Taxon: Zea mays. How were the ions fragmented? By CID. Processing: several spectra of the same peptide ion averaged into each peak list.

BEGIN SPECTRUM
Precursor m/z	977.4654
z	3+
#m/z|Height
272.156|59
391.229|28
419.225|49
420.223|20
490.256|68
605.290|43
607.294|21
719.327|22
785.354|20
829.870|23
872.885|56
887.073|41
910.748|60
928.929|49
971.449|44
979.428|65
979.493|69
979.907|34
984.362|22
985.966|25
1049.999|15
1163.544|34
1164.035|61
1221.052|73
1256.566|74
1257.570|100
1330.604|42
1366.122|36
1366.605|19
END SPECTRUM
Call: SLAFADGGNQLLSSGGDGHVYHWDLGTR
Confidence: 90%
Bonds covered: 8 of 27
Order taken from the database: S1-L2, N9-L11, L12-S14, G15-R28
Annotated peaks: b3 = 272.156, a4 = 391.229, b4 = 419.225, b4 isotope = 420.223, b5 = 490.256, b6 = 605.290, b8 = 719.327, y14++ = 785.354, y25+++ = 887.073, y26+++ = 910.748, y17++ = 928.929, p-H2O+++ = 971.449, y22++ = 1163.544, y22++ isotope = 1164.035, y23++ = 1221.052, y24++ = 1256.566